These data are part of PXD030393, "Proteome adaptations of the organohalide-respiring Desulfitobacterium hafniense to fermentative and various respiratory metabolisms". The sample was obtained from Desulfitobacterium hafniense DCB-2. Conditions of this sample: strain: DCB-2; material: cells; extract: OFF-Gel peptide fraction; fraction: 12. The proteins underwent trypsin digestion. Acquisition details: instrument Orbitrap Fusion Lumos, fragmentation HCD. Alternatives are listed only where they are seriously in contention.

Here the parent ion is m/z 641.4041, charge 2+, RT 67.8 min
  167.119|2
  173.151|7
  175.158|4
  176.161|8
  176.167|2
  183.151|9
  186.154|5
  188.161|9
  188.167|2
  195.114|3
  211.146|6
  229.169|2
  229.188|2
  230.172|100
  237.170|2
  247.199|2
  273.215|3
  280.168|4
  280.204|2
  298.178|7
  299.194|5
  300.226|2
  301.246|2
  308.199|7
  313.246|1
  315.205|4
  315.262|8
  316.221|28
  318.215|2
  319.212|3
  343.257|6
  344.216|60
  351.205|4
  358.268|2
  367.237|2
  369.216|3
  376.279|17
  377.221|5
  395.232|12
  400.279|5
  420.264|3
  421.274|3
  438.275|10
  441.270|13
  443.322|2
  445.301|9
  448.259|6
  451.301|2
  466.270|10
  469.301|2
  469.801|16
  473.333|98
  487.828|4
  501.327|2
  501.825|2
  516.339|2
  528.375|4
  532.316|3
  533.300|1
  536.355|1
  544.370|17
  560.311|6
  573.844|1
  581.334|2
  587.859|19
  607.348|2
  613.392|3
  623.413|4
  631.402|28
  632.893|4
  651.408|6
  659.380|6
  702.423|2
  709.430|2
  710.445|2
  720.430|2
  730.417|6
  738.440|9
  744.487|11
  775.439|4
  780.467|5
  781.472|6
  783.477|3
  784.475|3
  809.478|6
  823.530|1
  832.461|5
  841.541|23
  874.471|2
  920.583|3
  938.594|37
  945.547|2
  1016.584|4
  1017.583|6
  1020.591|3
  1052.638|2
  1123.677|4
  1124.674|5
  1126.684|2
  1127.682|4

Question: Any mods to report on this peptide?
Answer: Yes, the following: a TMT 6/10/11-plex tag on the N-terminus and a TMT 6/10/11-plex tag on K8.

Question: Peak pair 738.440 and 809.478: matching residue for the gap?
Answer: A gap of 71.038 fits alanine (A), residue mass 71.037.

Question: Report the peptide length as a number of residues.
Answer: Length: 8 residues.

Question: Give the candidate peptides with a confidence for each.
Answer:
1. (+229.16)-NPPLSAPK(+229.16) 0.99

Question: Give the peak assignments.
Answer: 230.17: whole tag | 473.33: y2 | 344.22: b1 | 938.59: y7 | 316.22: a1 | 631.40: y4 | 841.54: y6 | 544.37: y3 | 376.28: y1 | 469.80: y7²⁺ | 441.27: b2 | 395.23: internal-PPLS | 744.49: y5 | 466.27: internal-PPLSA | 738.44: b5 | 183.15: internal-PL-CO | 308.20: internal-PPL | 298.18: internal-PLS | 651.41: b4 | 809.48: b6 | 211.15: internal-PL | 632.89: prec-NH3²⁺ | 623.41: a4 | 280.17: internal-PLS-H2O | 369.22: internal-PLSA | 613.39: y4-H2O | 421.27: y6²⁺ | 920.58: y7-H2O | 195.11: internal-PP | 710.45: a5 | 167.12: internal-PP-CO | 720.43: b5-H2O | 358.27: y1-H2O | 823.53: y6-H2O